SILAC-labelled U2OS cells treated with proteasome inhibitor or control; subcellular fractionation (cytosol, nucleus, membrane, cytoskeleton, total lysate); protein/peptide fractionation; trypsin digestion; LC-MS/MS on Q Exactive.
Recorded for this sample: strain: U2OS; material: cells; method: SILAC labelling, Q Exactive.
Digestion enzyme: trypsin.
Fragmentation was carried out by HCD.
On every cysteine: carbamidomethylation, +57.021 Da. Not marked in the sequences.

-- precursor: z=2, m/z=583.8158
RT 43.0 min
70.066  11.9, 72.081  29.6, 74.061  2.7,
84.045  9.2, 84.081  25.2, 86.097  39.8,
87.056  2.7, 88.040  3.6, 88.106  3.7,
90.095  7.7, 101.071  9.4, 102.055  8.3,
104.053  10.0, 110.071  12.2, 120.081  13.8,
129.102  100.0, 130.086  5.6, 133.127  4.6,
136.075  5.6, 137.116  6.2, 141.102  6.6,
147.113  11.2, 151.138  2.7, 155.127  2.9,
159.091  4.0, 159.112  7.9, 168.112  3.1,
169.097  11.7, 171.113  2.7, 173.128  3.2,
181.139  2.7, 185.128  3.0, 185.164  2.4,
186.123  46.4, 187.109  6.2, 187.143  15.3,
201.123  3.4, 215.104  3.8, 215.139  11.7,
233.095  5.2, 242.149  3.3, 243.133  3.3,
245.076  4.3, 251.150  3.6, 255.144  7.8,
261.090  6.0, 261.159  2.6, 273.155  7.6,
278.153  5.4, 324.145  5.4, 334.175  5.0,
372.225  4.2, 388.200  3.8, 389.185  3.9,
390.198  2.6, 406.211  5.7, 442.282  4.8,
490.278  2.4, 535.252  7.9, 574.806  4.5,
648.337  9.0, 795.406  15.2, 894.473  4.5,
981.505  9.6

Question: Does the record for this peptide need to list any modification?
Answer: No, none.

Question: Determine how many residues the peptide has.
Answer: Residue count: 10.

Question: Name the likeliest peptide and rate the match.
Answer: GKSVFLEQMK
Probability: 99%

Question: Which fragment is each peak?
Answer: 147.113 y1, 278.153 y2, 406.211 y3, 535.252 y4, 648.337 y5, 795.406 y6, 894.473 y7, 981.505 y8, 186.123 b2, 273.155 b3, 372.225 b4, 129.102 y1-18, 130.086 y1-17, 388.200 y3-18, 389.185 y3-17, 168.112 b2-18, 169.097 b2-17, 255.144 b3-18, 574.806 p-18(2+), 159.112 int. SV-28, 187.109 int. SV, 215.139 int. LE-28, 243.133 int. LE, 261.159 int. FL, 334.175 int. SVF, 72.081 V immonium, 84.045 E-18 immonium, 84.081 K-17 immonium, 86.097 L/I immonium, 101.071 Q immonium, 102.055 E immonium, 104.053 M immonium, 120.081 F immonium